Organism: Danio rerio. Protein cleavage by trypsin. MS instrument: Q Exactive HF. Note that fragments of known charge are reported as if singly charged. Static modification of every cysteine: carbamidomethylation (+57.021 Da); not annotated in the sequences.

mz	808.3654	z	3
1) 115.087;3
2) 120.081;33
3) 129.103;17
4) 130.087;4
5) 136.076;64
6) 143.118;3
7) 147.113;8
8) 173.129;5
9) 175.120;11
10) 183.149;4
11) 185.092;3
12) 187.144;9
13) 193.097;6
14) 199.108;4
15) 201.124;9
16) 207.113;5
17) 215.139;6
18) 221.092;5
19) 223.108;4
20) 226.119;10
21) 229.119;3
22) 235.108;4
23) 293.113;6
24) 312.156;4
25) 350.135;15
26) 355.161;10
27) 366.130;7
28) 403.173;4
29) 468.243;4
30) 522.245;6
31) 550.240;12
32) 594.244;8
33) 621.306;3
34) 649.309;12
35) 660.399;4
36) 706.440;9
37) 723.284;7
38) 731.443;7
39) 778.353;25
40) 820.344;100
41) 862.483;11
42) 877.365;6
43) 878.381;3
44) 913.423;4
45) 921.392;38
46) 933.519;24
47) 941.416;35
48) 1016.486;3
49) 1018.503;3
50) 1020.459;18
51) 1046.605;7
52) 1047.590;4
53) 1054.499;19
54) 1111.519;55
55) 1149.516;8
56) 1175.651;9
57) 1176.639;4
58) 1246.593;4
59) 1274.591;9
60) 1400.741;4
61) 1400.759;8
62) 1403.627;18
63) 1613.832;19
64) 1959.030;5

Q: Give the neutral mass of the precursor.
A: M = (m/z − 1.00728) × 3 = 2422.074 Da.

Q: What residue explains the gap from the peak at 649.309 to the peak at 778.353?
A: The spacing of 129.044 matches glutamate (E), whose residue mass is 129.043.

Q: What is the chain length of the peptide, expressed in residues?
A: It contains 20 residues.

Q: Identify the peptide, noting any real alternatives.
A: [Gln->pyro-Glu]-QGPHFVEYLGYEVTPECCVR
Probability correct: 0.99

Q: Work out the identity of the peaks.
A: 175.120 = y1; 594.244 = y4; 723.284 = y5; 820.344 = y6; 921.392 = y7; 1020.459 = y8; 403.173 = b4; 550.240 = b5; 649.309 = b6; 778.353 = b7; 941.416 = b8; 1054.499 = b9; 1111.519 = b10; 1274.591 = b11; 1403.627 = b12; 522.245 = a5; 913.423 = a8; 1246.593 = a11; 173.129 = VT-CO internal; 193.097 = GY-CO internal; 199.108 = TP internal; 201.124 = VT internal; 221.092 = GY internal; 229.119 = VE internal; 293.113 = EY internal; 350.135 = GYE internal; 120.081 = immonium F; 136.076 = immonium Y

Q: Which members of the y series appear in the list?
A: y1, y4, y5, y6, y7 and y8.